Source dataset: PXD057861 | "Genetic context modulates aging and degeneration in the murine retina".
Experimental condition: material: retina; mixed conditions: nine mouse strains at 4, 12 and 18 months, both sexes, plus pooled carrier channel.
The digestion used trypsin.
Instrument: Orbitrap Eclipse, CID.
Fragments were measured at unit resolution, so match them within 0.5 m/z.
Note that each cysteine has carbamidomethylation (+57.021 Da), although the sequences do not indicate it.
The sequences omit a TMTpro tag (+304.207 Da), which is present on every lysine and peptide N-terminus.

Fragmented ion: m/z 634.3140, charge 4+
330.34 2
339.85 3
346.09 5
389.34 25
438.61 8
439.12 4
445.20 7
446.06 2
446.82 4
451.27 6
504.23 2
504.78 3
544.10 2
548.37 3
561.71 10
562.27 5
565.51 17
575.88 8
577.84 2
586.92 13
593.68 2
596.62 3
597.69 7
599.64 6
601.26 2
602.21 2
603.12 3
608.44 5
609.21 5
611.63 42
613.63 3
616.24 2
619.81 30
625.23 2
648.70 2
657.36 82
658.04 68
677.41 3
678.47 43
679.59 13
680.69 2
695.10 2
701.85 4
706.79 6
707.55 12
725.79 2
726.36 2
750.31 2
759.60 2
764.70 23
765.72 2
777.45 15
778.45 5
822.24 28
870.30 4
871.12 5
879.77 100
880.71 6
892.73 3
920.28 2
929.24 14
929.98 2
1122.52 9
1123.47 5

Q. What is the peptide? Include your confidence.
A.
- MEIVDDDVPSLWAHGFQDR | confident

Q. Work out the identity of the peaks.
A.
ion	m/z
b(4)++	389.34
y(15)+++	586.92
b(8)++	611.63
y(16)+++	619.81
y(11)++	657.36
b(3)+	678.47
b(3)+ 13C	679.59
y(13)++	764.70
b(4)+	777.45
b(4)+ 13C	778.45
y(14)++	822.24
y(15)++ or b(13)-H2O++	879.77
b(5)+	892.73
y(16)++	929.24
b(7)+	1122.52
b(7)+ 13C	1123.47

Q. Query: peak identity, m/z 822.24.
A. The identity of the m/z 822.24 peak is y(14)++: the last 14 residues (DDVPSLWAHGFQDR), charge 2+.

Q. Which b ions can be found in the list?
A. b3, b4, b5, b7 and b8.